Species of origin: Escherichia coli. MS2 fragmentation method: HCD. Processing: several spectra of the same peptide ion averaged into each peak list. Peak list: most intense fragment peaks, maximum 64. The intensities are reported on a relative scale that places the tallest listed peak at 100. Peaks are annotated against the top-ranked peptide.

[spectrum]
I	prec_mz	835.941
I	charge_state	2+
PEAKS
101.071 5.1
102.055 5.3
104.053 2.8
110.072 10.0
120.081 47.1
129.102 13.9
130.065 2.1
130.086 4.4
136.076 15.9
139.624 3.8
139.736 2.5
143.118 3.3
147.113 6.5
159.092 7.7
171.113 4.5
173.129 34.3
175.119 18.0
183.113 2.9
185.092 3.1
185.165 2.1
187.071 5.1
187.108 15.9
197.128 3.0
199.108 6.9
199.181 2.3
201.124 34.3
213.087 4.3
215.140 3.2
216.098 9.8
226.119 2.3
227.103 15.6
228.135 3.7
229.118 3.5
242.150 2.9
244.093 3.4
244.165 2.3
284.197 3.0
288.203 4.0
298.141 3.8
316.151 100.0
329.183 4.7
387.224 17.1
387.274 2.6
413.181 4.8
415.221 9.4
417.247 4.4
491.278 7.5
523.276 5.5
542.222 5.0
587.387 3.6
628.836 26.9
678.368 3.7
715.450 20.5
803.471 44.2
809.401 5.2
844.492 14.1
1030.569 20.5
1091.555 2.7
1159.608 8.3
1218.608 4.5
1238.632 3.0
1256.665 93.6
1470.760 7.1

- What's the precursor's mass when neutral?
  (m/z − 1.00728) × 2 = 1669.867 Da.

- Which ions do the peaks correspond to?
  102.055 → imm. E
159.092 → imm. W
173.129 → a2
175.119 → y1
183.113 → b2-H2O
187.071 → int EG
197.128 → int VP
199.108 → int PE-CO
201.124 → b2
227.103 → int PE
288.203 → y2
298.141 → b3-H2O
316.151 → b3
329.183 → int GATV
387.224 → a4
387.274 → y3
413.181 → int PEW
415.221 → b4
542.222 → int PEWE
587.387 → y5
628.836 → y11++
678.368 → y12++
715.450 → y7
844.492 → y8
1030.569 → y9
1159.608 → y10
1256.665 → y11
1470.760 → y13

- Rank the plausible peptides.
  TVDVPEWEGATVVLR, 0.99

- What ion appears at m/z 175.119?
  m/z 175.119 is y1: the last residue (R), charge 1+.

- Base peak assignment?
  m/z 316.151: b3, the first 3 residues (TVD), charge 1+.